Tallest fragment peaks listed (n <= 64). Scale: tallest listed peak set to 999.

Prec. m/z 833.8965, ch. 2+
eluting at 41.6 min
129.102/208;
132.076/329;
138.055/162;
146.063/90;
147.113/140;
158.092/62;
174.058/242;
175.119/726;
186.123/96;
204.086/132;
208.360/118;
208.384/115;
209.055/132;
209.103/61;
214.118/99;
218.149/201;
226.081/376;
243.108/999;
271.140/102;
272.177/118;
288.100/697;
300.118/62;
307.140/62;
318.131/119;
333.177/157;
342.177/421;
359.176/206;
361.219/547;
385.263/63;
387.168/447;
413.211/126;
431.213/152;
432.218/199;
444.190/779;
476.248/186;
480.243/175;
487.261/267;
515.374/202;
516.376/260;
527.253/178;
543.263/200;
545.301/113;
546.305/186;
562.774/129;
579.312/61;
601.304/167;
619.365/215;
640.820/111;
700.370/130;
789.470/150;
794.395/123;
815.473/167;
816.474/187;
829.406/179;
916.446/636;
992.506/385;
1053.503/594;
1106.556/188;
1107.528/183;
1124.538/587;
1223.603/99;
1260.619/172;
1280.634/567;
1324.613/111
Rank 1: (+42.01)-MNVGVAHSEVNPNTR
Assignment confidence: very high, 99%
Formula: C68H111N23O24S
Calculated monoisotopic mass: 1665.7893 Da
Mass error: -6.5 ppm
Intensity explained: 48%
Bond coverage: 12 of 14
Precursor neutral mass: 1665.778 Da
Fragment assignments: 146.063: a1 | 158.092: y1-NH3 | 174.058: b1 | 175.119: y1 | 186.123: internal NV-CO | 209.103: internal AH | 214.118: internal NV | 271.140: internal NVG | 288.100: b2 | 359.176: a3 | 387.168: b3 | 444.190: b4 | 487.261: y4 | 527.253: y9++ | 543.263: b5 | 562.774: y10++ | 601.304: y5 | 640.820: y12++ | 700.370: y6 | 829.406: y7 | 916.446: y8 | 1053.503: y9 | 1124.538: y10 | 1223.603: y11 | 1280.634: y12

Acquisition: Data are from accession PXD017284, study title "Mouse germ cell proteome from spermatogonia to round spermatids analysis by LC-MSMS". Sample species: Mus musculus. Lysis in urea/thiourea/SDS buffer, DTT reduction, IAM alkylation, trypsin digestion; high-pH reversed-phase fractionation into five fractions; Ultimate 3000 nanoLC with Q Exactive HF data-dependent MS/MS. Experimental condition: material: male germ cells; fraction: fraction 2. Proteins were cut into peptides with trypsin. The peptide ions were fragmented by HCD; the mass spectrometer was Q Exactive HF.